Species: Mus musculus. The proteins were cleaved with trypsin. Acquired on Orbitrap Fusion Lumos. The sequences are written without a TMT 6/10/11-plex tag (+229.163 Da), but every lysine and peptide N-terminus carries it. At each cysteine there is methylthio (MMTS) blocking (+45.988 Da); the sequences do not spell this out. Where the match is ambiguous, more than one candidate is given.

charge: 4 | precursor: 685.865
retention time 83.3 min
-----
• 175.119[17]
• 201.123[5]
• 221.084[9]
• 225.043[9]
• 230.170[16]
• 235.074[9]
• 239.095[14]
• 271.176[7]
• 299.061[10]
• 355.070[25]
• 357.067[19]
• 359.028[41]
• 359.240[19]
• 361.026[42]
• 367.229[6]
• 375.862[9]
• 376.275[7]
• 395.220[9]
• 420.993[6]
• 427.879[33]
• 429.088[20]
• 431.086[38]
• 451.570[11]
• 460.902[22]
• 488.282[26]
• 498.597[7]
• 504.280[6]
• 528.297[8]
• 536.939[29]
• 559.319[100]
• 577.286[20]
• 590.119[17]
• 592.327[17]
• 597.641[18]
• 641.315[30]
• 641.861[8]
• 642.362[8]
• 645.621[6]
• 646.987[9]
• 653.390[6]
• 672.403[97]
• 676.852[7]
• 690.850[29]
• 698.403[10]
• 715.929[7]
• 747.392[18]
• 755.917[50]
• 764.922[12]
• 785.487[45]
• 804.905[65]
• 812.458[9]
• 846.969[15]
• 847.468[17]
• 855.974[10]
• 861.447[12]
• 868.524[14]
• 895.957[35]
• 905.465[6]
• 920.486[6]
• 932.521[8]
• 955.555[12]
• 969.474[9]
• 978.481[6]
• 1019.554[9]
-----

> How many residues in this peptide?
19 residues long.

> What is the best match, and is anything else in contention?
1. HCS[+79.9663]KIQVIDISM[+15.9949]ILAEAIR	firm

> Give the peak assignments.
[(175.12, "y1"), (201.12, "int(IS)"), (230.17, "intact tag"), (235.07, "int(SM[+15.9949])"), (271.18, "y2-NH3"), (359.24, "y3"), (367.23, "b1"), (427.88, "b6+++"), (460.90, "b7+++"), (488.28, "y4"), (498.60, "b8+++"), (528.30, "b5-H3PO4++"), (536.94, "b9+++"), (559.32, "y5"), (577.29, "b5++"), (592.33, "b6-H3PO4++"), (641.32, "b6++"), (641.86, "b7-H3PO4++"), (642.36, "b7-H3PO4++ M+1"), (672.40, "y6"), (690.85, "b7++"), (698.40, "b8-H3PO4++"), (747.39, "b8++"), (755.92, "b9-H3PO4++"), (785.49, "y7"), (804.91, "b9++"), (812.46, "b10-H3PO4++"), (855.97, "b11-H3PO4++"), (861.45, "b10++"), (868.52, "y8-CH4SO"), (895.96, "b11-H2O++"), (932.52, "y8"), (955.56, "y9-CH4SO"), (969.47, "b12-H2O++"), (978.48, "b12++"), (1019.55, "y9")]